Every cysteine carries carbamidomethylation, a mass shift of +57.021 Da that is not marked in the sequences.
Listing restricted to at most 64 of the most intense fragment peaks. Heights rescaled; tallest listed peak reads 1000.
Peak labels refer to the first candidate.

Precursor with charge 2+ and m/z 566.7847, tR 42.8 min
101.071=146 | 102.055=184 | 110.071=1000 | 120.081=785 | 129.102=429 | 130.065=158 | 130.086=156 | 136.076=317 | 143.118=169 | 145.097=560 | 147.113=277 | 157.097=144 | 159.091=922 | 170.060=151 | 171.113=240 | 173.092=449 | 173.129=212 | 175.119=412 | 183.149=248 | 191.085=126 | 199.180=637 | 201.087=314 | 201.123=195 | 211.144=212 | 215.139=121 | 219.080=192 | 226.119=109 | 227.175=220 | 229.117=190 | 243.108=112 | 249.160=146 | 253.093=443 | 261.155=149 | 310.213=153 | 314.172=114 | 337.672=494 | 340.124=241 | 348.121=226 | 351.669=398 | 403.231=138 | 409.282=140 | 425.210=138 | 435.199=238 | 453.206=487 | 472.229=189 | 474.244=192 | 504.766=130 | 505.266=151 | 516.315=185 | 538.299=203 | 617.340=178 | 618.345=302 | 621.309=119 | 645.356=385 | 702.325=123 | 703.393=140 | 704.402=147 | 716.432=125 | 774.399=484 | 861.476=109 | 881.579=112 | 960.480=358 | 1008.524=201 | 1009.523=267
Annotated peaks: 175.119 (y1), 403.231 (y3), 516.315 (y4), 645.356 (y5), 774.399 (y6), 960.480 (y7), 173.092 (b2), 472.229 (y7-NH3²⁺), 145.097 (a2), 102.055 (immonium E), 159.091 (immonium W)
Suggested sequence: TAWEELIDR
Estimated probability: 99%
Precursor mass error: -1.1 ppm | Share of listed intensity explained: 25% | Backbone bonds with an ion: 6 of 8 | Measured neutral mass: 1131.555 Da

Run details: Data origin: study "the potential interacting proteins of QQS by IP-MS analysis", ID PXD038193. Taxonomy: Arabidopsis thaliana. Sample conditions: material: anthers; time: flower stage 12-15; genotype: QQS overexpression (35S:QQS-GFP); extract: anti-GFP immunoprecipitation. Digestion was done with trypsin. Acquired on LTQ with HCD.